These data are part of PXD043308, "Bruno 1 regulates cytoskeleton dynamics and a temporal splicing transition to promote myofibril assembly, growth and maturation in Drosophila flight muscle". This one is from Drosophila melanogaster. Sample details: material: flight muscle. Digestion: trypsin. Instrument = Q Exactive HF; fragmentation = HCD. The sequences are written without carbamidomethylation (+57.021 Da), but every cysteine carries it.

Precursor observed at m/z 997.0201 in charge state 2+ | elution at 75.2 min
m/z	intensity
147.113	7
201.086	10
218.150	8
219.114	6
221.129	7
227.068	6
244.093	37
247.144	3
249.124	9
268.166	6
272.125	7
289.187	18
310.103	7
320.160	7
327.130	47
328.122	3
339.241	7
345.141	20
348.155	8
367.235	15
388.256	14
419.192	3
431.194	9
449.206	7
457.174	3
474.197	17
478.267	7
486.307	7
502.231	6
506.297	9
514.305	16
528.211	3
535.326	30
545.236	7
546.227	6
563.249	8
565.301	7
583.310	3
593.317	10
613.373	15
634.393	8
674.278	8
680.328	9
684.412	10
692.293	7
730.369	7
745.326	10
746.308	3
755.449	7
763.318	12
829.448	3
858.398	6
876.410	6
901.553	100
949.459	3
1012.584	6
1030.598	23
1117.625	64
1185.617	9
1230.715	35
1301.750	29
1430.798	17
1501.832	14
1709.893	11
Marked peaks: 147.11 -> y1 +K | 218.15 -> y2 +A | 289.19 -> y3 +A | 388.26 -> y4 +V | 535.33 -> y5 +F | 634.39 -> y6 +V | 901.55 -> y9 +PGL | 1030.60 -> y10 +E | 1117.63 -> y11 +S | 1230.72 -> y12 +L | 1301.75 -> y13 +A | 1430.80 -> y14 +E | 1501.83 -> y15 +A | 244.09 -> b2 +DQ | 345.14 -> b3 +T | 563.25 -> b5 +FA | 692.29 -> b6 +E | 763.32 -> b7 +A | 876.41 -> b8 +L | 1012.58 -> y10-H2O | 227.07 -> b2-NH3 | 327.13 -> b3-H2O | 474.20 -> b4-H2O | 545.24 -> b5-H2O | 546.23 -> b5-NH3 | 674.28 -> b6-H2O | 745.33 -> b7-H2O | 746.31 -> b7-NH3 | 858.40 -> b8-H2O | 201.09 -> int(AE) | 219.11 -> int(FA) | 221.13 -> int(TF-CO) | 247.14 -> int(VF) | 249.12 -> int(TF) | 268.17 -> int(PGL) | 272.13 -> int(AEA) | 320.16 -> int(TFA) | 348.16 -> int(FAE) | 367.24 -> int(PGLV) | 419.19 -> int(FAEA) | 449.21 -> int(TFAE) | 514.31 -> int(PGLVF) | 613.37 -> int(PGLVFV)
Possible sequences:
1) DQTFAEALSEPGLVFVAAK, very high
Mods: none
Chemical formula: C91H141N21O29
Monoisotopic mass: 1992.0204 Da
Precursor mass error: +2.6 ppm
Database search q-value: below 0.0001
Precursor neutral mass: 1992.026 Da
Residues the ladder does not order: D1-Q2, P11-L13